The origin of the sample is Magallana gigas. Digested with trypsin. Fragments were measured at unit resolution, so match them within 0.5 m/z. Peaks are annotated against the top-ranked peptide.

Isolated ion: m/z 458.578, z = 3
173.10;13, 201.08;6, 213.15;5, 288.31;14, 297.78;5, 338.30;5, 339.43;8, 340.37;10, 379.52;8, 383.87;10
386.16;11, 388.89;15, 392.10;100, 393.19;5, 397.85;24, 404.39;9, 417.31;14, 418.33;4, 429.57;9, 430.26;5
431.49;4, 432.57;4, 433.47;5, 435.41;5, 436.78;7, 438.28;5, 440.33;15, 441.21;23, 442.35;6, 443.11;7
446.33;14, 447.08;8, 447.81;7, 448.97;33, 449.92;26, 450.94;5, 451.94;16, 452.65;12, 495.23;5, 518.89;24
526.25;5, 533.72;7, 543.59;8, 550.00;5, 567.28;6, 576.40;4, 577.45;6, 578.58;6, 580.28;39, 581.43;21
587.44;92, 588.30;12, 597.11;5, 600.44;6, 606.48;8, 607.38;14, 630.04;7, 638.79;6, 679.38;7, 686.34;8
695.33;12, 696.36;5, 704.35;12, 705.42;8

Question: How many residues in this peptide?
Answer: Its length is 11 residues.

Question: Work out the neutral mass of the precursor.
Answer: Subtract 1.00728 from the m/z and multiply the result by 3: 1372.712 Da.

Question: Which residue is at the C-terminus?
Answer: The residue is arginine (R).

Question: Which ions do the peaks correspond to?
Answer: 173.10 -> a2; 201.08 -> b2; 288.31 -> y2; 338.30 -> b3; 340.37 -> y5^2; 388.89 -> b7-H2O^2; 392.10 -> y9^3; 397.85 -> b7^2; 404.39 -> y6^2; 417.31 -> y3; 418.33 -> y3 13C; 518.89 -> y8^2; 567.28 -> b5; 580.28 -> y4; 587.44 -> y9^2; 600.44 -> b10^2; 679.38 -> y5; 695.33 -> b6; 696.36 -> b6 13C

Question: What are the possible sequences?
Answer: SLHNDKVYELR
Posterior probability: 99%
Could also be: none found

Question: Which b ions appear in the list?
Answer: b2, b3, b5, b6, b7 and b10.